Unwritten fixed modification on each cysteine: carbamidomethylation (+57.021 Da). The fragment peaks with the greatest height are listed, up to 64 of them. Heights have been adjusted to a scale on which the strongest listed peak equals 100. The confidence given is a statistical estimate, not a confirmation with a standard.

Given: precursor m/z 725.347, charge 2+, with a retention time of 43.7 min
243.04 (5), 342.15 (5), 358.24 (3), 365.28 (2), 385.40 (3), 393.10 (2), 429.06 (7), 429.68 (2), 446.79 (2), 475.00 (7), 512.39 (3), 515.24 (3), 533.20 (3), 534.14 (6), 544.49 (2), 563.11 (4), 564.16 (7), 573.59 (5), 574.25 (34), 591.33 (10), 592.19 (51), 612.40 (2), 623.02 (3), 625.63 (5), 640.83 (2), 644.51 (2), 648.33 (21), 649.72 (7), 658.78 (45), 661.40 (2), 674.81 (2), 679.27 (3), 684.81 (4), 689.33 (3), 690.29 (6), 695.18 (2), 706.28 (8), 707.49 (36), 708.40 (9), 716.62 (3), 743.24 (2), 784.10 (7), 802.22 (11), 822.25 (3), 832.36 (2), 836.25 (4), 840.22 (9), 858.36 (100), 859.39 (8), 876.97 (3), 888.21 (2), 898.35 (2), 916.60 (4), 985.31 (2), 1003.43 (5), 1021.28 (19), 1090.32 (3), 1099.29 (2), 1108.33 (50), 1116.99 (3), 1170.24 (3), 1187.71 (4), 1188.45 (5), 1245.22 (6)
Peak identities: y7 534.14 | y8 591.33 | y9 648.33 | y11 858.36 | y12 1021.28 | y13 1108.33 | b2 243.04 | b3 342.15 | b5 592.19 | b6 689.33 | b7 802.22 | b13 1188.45 | y10-H2O 743.24 | y11-H2O 840.22 | y13-H2O 1090.32 | b5-H2O 574.25 | b9-H2O 898.35 | b10-H2O 985.31 | b12-H2O 1099.29 | a5 564.16
Interpretation: ELVSYPLGGSGGAGAD
Posterior probability: 99%
Modifications: none
Formula: C62H96N16O24
Calculated mass: 1448.6783 Da
Share of listed intensity explained: 58%
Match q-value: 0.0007

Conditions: Sample: Oryza sativa. Experimental condition: material: undifferentiated cultured cells; extract: tryptic digest; fraction: SCX flow-through. Protein digestion was performed with trypsin. Mass spectrometer: LTQ Orbitrap. Fragmentation method: CID. Expect fragment mass errors of up to 0.5 m/z.